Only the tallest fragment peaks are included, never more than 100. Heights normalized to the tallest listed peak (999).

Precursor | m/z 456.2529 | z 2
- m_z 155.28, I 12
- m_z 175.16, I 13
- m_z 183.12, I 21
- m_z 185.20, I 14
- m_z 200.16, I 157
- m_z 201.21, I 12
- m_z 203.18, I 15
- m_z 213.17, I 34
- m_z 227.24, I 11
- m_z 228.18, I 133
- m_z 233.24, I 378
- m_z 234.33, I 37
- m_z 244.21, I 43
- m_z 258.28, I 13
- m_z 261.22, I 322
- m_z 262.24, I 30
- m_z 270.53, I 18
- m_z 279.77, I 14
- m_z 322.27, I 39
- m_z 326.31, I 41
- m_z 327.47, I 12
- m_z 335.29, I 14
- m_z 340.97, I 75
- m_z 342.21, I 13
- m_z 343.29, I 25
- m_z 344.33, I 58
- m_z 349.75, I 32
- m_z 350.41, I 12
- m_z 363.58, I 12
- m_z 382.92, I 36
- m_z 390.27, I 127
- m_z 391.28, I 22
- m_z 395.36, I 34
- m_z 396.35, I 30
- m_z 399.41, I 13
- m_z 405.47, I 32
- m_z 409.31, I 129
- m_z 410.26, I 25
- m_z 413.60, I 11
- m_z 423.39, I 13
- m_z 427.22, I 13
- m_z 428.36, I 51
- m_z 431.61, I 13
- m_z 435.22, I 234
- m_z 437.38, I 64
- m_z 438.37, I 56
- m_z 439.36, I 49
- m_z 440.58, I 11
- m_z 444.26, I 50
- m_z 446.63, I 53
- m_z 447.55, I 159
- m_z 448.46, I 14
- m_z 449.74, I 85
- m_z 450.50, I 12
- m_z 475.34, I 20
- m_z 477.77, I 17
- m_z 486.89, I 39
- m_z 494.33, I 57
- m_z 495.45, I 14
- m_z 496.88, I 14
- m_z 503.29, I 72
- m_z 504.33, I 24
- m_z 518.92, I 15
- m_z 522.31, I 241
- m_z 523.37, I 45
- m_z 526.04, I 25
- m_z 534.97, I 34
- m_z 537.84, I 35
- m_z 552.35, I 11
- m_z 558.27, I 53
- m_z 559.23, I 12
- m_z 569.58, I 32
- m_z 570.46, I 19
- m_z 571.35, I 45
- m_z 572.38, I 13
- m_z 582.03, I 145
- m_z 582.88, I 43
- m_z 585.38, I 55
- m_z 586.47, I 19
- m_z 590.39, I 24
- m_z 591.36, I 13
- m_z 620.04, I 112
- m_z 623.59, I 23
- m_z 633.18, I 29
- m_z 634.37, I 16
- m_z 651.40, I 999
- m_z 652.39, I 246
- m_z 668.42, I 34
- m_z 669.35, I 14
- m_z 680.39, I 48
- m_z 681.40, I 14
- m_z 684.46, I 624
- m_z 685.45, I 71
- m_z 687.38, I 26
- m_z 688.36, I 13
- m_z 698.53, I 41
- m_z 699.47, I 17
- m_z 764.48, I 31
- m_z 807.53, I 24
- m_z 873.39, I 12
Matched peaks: 322.27 = y2, 409.31 = y3, 522.31 = y4, 651.40 = y5, 764.48 = y6, 261.22 = b2, 390.27 = b3, 503.29 = b4, 590.39 = b5, 233.24 = a2, 447.55 = precursor-H2O^2, 410.26 = y3 iso1, 523.37 = y4 iso1, 652.39 = y5 iso1
Hits:
1. FLELSFR (confidence 99%)
Chemical formula: C44H66N10O11 | Theoretical neutral mass: 910.4913 Da | Precursor error: -0.0 ppm | Precursor neutral mass: 910.491 Da

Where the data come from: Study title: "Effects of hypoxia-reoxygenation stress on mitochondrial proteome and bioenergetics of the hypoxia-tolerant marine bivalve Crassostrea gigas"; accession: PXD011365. The analysed material came from Magallana gigas. Experimental condition: material: gill mitochondria; extract: phosphoprotein-enriched mitochondrial proteins. The digest was prepared with trypsin. Fragments were measured at unit resolution, so match them within 0.5 m/z.